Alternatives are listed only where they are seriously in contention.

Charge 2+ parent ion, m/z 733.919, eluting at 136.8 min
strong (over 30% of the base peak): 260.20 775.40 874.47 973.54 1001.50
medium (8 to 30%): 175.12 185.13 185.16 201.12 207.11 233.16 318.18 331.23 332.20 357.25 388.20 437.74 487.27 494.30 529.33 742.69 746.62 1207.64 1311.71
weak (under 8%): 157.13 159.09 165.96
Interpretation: KTVTVMDVVYALK
Reliability: firm, 99%
Elemental formula: C67H115N15O19S | Calculated monoisotopic mass: 1465.8214 Da | Neutral mass: 1465.823 Da | Residues whose order the peaks leave open: K1-V5, M6-D7, L12-K13
Ion assignments: {"260.20": "y2 +LK", "331.23": "y3 +A", "494.30": "y4 +Y", "529.33": "b5", "775.40": "b7 +MD", "388.20": "b7^2+", "874.47": "b8 +V", "437.74": "b8^2+", "973.54": "b9 +V", "487.27": "b9^2+", "1207.64": "b11 +YA", "157.13": "int. AL-28", "185.13": "int. AL", "201.12": "int. TV"}

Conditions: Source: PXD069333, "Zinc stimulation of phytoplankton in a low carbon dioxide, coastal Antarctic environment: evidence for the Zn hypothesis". Shipboard incubation experiments with natural coastal Antarctic phytoplankton communities tested whether zinc, iron and vitamin B12 limit growth. Seawater was amended with iron, zinc, B12, combinations, or the iron chelator desferrioxamine B, and the biomass was analysed by metaproteomics to detect zinc and iron stress proteins. Sample conditions: organism: marine phytoplankton community (marine metagenome); material: seawater particulate biomass on GFF filter; setting: coastal Antarctic surface ocean, shipboard incubation. Digest: trypsin. Tandem mass spectra were obtained on Orbitrap Fusion.